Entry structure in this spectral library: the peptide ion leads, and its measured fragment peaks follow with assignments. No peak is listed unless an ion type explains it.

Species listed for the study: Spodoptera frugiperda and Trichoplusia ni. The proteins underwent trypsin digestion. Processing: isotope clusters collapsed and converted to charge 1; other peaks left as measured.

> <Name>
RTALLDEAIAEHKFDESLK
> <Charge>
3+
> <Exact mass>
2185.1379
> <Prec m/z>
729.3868
mz & rel_int & label \\
2186.146 & 999 & parent \\
1926.952 & 78 & b17 \\
1710.882 & 137 & b15 \\
1203.603 & 90 & y10 \\
1183.629 & 231 & b11 \\
1155.635 & 36 & a11 \\
1132.565 & 71 & y9 \\
1003.521 & 220 & y8 \\
983.551 & 70 & b9 \\
920.964 & 16 & y16-NH3^2+ \\
870.468 & 317 & b8 \\
866.462 & 122 & y7 \\
799.434 & 147 & b7 \\
738.366 & 89 & y6 \\
724.898 & 48 & b13^2+ \\
720.360 & 15 & y6-H2O \\
670.392 & 144 & b6 \\
660.852 & 15 & b12^2+ \\
602.306 & 23 & y10^2+ \\
555.363 & 21 & b5 \\
476.273 & 30 & y4 \\
400.222 & 17 & b7^2+ \\
347.228 & 19 & y3 \\
147.113 & 74 & y1 \\
130.086 & 67 & y1-NH3 \\
129.102 & 56 & y1-H2O \\
//
Certainty: high, 99%

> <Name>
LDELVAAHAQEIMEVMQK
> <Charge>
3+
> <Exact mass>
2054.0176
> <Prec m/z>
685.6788
mz & rel_int & label \\
1697.877 & 585 & y15 \\
1584.790 & 999 & y14 \\
1485.721 & 896 & y13 \\
1421.704 & 53 & b13 \\
1414.690 & 312 & y12 \\
1343.641 & 907 & y11 \\
1206.584 & 665 & y10 \\
1177.581 & 392 & b11 \\
1135.536 & 213 & y9 \\
1007.494 & 279 & y8 \\
971.479 & 298 & y17^2+ \\
913.954 & 238 & y16^2+ \\
878.458 & 172 & y7 \\
765.365 & 360 & y6 \\
634.325 & 179 & y5 \\
505.282 & 281 & y4 \\
471.246 & 133 & b4 \\
457.228 & 56 & int(DELV) \\
406.213 & 414 & y3 \\
379.210 & 52 & int(VAAH) \\
358.162 & 940 & b3 \\
280.141 & 163 & int(AAH) \\
275.171 & 251 & y2 \\
260.106 & 106 & int(MQ) \\
258.145 & 220 & y2-NH3 \\
257.161 & 184 & y2-H2O \\
245.077 & 329 & int(DE) \\
243.135 & 173 & int(EL) \\
229.119 & 903 & b2 \\
215.140 & 97 & int(EL-CO) \\
209.103 & 157 & int(AH) \\
201.124 & 559 & a2 \\
147.113 & 192 & y1 \\
129.102 & 135 & y1-H2O \\
//
Certainty: high, 99%

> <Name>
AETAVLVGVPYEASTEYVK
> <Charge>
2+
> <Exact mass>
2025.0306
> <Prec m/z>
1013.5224
mz & rel_int & label \\
1554.807 & 185 & y14 \\
1441.721 & 276 & y13 \\
1342.653 & 609 & y12 \\
1285.633 & 136 & y11 \\
1186.564 & 999 & y10 \\
1168.554 & 50 & y10-H2O \\
1089.511 & 30 & y9 \\
926.446 & 42 & y8 \\
797.405 & 93 & y7 \\
741.415 & 48 & b8 \\
726.369 & 108 & y6 \\
723.411 & 34 & b8-H2O \\
684.397 & 22 & b7 \\
639.336 & 61 & y5 \\
585.325 & 119 & b6 \\
567.315 & 84 & b6-H2O \\
557.333 & 25 & a6 \\
548.234 & 37 & int(PYEAS) \\
538.288 & 48 & y4 \\
472.241 & 169 & b5 \\
461.204 & 119 & int(PYEA) \\
454.230 & 73 & b5-H2O \\
444.246 & 62 & a5 \\
401.202 & 37 & int(ETAV) \\
390.166 & 90 & int(PYE) \\
385.245 & 44 & int(TAVL) \\
373.170 & 143 & b4 \\
355.161 & 168 & b4-H2O \\
302.134 & 100 & b3 \\
284.197 & 44 & int(AVL) \\
284.124 & 105 & b3-H2O \\
272.160 & 77 & int(TAV) \\
261.124 & 36 & int(PY) \\
233.129 & 22 & int(PY-CO) \\
213.160 & 28 & int(VL) \\
201.087 & 60 & b2 \\
173.092 & 45 & a2 \\
171.113 & 21 & int(AV) \\
//
Certainty: high, 99%